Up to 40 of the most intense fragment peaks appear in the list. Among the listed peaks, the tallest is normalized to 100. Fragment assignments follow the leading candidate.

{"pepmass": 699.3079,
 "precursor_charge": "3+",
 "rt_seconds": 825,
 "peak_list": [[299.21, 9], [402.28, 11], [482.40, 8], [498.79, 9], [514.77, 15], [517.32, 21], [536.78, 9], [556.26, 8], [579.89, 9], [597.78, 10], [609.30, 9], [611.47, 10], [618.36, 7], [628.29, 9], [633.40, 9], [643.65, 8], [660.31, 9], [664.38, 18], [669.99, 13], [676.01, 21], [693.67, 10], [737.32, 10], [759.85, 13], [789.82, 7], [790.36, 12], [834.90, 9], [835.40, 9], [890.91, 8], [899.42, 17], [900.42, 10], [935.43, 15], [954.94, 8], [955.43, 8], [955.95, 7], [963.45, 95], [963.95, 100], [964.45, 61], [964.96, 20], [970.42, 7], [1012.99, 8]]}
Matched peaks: b4 at 299.21 | y3 at 402.28 | y4 at 517.32 | b11++ at 579.89 | y5 at 664.38 | y17+++ at 676.01 | parent-H2O+++ at 693.67 | b14++ at 790.36 | y13++ at 834.90 | y14++ at 899.42 | y16++ at 963.45 | y17++ at 1012.99
Best hit: AVGAEVDHYESC[Carbamidomethyl]NFDINR (probable, 90%)
Chemical formula: C88H130N26O32S
Theoretical neutral mass: 2094.9065 Da
Precursor error: -2.2 ppm
Backbone bonds with an ion: 8 of 17
Protein match: Carboxypeptidase Y (PRC1, P00729)
Species: Saccharomyces cerevisiae
Measured neutral mass: 2094.902 Da
Peptide ends: one end was not made by the enzyme
Stretches of unproven order: G3-A4, V6-S11, C12-N13, I16-R18

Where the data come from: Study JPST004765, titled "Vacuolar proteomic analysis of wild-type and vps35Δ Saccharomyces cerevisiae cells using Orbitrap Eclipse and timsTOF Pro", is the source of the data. Source species: Saccharomyces cerevisiae. Conditions of this sample: strain: BY4741; material: isolated vacuoles; genotype: wild type; time: stationary phase. Protein digestion was performed with trypsin. MS2 resolution: low (0.5 m/z tolerance).